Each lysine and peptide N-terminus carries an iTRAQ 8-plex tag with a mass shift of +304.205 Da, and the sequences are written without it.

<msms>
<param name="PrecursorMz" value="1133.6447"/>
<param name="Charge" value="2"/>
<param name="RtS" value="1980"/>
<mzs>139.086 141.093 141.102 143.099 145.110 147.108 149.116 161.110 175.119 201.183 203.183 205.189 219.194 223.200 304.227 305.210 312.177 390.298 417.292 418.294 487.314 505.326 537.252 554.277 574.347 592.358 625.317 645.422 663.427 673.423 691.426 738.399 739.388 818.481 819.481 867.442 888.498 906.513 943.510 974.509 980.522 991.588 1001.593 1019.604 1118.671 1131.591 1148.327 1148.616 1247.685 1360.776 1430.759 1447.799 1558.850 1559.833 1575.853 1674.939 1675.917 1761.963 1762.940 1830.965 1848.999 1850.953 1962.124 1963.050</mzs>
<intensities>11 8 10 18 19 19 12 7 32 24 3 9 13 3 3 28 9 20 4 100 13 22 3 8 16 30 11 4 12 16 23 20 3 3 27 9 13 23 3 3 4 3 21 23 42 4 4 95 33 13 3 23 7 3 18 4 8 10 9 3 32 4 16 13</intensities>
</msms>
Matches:
1) ISSVQSIVPALEIANQHR - 99%
Formula: C92[13C]7H168N29[15N]O30
Calculated mass: 2265.2748 Da
Share of listed intensity explained: 75%
Cleavages seen: 15 of 17
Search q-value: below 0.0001
Marked peaks: 175.119 = y1; 305.210 = whole tag; 312.177 = y2; 390.298 = a1; 418.294 = b1; 487.314 = b2-H2O; 505.326 = b2; 537.252 = y4-NH3; 554.277 = y4; 574.347 = b3-H2O; 592.358 = b3; 625.317 = y5; 673.423 = b4-H2O; 691.426 = b4; 738.399 = y6; 819.481 = b5; 867.442 = y7; 888.498 = b6-H2O; 906.513 = b6; 980.522 = y8; 1001.593 = b7-H2O; 1019.604 = b7; 1118.671 = b8; 1131.591 = y10-NH3; 1148.616 = y10; 1247.685 = y11; 1360.776 = y12; 1430.759 = y13-NH3; 1447.799 = y13; 1558.850 = y14-NH3; 1575.853 = y14; 1674.939 = y15; 1761.963 = y16; 1830.965 = y17-H2O; 1848.999 = y17

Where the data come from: Taxon: Acanthochromis polyacanthus. Recorded for this sample: material: whole brain; time: juvenile, 5 weeks old; extract: protein, tryptic peptides, SCX fractionated; mixed channels: control and elevated CO2 (short-term, long-term, inter-generational) for sensitive and tolerant parental phenotypes. The proteins underwent trypsin digestion. For these measurements the instrument was Q Exactive HF.